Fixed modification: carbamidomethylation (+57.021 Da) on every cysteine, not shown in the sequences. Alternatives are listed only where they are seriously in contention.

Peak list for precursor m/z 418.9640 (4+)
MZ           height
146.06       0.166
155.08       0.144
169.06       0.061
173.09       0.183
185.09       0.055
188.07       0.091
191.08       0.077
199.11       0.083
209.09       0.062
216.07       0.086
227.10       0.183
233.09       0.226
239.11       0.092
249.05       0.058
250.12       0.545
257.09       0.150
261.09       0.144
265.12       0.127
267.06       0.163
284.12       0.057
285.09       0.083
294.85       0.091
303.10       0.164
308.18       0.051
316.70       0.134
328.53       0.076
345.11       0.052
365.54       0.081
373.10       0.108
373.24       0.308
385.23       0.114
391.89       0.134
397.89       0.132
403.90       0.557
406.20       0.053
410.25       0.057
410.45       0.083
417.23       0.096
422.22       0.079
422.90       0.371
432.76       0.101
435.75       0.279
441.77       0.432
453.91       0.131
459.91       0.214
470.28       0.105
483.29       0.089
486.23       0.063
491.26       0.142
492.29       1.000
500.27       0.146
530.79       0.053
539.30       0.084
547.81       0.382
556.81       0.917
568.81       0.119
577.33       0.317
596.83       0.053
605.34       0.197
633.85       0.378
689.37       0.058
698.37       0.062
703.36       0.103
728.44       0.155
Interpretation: NYEGPETHTSLRRL, probability 0.99
Formula: C71H113N23O24; Monoisotopic mass: 1671.8329 Da; Matched intensity: 59%; Cleavages seen: 7 of 13; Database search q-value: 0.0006; Measured neutral mass: 1671.827 Da; Order taken from the database: N1-Y2, T9-L14
Identified fragments:
* 155.08 = internal GP
* 199.11 = internal PE-CO
* 209.09 = internal PE-H2O
* 227.10 = internal PE
* 239.11 = internal TH
* 250.12 = a2
* 261.09 = b2-NH3
* 284.12 = internal EGP
* 294.85 = y7(3+)
* 328.53 = y8(3+)
* 373.24 = y6(2+)
* 403.90 = y10(3+)
* 422.90 = y11(3+)
* 432.76 = y7-H2O(2+)
* 441.77 = y7(2+)
* 483.29 = y8-H2O(2+)
* 492.29 = y8(2+)
* 547.81 = y9-H2O(2+)
* 556.81 = y9(2+)
* 596.83 = y10-NH3(2+)
* 605.34 = y10(2+)
* 633.85 = y11(2+)
* 689.37 = y12-H2O(2+)
* 698.37 = y12(2+)
* 728.44 = y6-NH3

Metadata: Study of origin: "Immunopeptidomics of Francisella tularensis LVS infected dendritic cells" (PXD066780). The study identifies MHC class II peptides from Francisella tularensis presented by mouse bone marrow-derived dendritic cells infected with the LVS strain or its dsbA deletion mutant, with lipopolysaccharide-stimulated uninfected cells as controls. It also compares the proteomes of in vitro cultured LVS and LVS dsbA mutant bacteria by label-free quantitation. The spectra come from peptides that were not subjected to protease digestion. Which instrument? Q Exactive.